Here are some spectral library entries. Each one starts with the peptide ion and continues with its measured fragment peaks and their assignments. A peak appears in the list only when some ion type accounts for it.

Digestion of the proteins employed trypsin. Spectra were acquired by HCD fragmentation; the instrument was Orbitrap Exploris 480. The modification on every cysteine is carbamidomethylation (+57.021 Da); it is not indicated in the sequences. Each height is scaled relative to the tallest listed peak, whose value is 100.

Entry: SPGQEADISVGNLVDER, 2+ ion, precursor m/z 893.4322
157.097;22 a2
175.119;17 y1
185.092;17 b2
186.087;8 int(GQ)
242.113;6 b3
258.108;5 int(QE)
283.139;14 int(PGQ)
304.161;38 y2
342.179;6 a4
352.160;5 b4-H2O
353.145;4 b4-NH3
370.172;26 b4
412.185;11 int(PGQE)
419.188;17 y3
471.217;5 a5
481.203;7 b5-H2O
482.188;8 b5-NH3
483.221;6 int(PGQEA)
499.212;22 b5
518.255;10 y4
552.240;7 b6-H2O
570.245;13 b6
598.246;8 int(PGQEAD)
614.315;5 y5-NH3
631.337;8 y5
667.263;5 b7-H2O
668.258;5 b7-NH3
685.276;28 b7
745.382;8 y6
770.366;5 a8
780.351;8 b8-H2O
798.364;21 b8
801.395;4 y15^2
802.406;61 y7
849.917;8 y16^2
867.387;7 b9-H2O
884.432;9 p-H2O^2
884.929;15 p-NH3^2
901.475;29 y8
966.450;6 b10-H2O
984.460;7 b10
988.504;100 y9
1101.590;35 y10
1216.612;44 y11
1287.651;54 y12
1398.683;4 y13-H2O
1399.673;4 y13-NH3
1416.693;44 y13
1482.708;4 b15
1601.776;16 y15
How sure: 99%

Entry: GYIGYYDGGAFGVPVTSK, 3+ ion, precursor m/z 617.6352
120.081;100 imm(F)
129.102;17 y1-H2O
136.076;55 imm(Y)
147.113;11 y1
193.097;44 a2
221.092;25 b2
234.143;6 y2
266.160;12 y5^2
298.176;7 int(PVT)
335.192;27 y3
531.313;97 y5
630.386;9 y6
687.405;47 y7
834.468;25 y8
905.512;6 y9
1019.545;5 y11
1134.576;8 y12
How sure: 99%